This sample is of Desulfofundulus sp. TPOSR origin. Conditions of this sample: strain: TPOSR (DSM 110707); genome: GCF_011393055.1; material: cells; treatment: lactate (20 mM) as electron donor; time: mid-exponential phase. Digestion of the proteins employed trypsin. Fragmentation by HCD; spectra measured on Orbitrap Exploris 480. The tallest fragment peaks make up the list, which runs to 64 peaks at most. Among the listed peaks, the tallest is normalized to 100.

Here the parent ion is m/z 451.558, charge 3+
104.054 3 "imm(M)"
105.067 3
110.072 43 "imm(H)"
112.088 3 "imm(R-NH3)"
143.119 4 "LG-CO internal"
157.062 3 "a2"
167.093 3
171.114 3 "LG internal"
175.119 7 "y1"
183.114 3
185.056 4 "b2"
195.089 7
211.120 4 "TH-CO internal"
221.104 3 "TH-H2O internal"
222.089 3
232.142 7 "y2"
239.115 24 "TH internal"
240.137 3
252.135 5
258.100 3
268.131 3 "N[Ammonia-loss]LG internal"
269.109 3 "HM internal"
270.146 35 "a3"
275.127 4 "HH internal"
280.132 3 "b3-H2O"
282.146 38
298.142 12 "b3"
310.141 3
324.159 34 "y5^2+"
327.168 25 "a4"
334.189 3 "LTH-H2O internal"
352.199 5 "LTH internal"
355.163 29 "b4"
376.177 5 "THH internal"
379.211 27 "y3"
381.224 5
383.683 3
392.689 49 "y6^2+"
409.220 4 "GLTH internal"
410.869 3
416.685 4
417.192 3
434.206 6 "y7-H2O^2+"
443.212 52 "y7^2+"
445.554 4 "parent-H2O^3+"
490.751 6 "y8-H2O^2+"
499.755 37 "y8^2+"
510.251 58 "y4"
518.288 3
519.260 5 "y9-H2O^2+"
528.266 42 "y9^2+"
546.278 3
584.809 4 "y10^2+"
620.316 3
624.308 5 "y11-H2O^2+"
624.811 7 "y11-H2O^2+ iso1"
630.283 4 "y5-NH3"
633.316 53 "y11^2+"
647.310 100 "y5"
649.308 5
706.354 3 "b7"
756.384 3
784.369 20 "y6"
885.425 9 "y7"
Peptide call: SN[Ammonia-loss]LGLTHHMFGR
Posterior probability: 0.75
Measured neutral mass: 1351.652 Da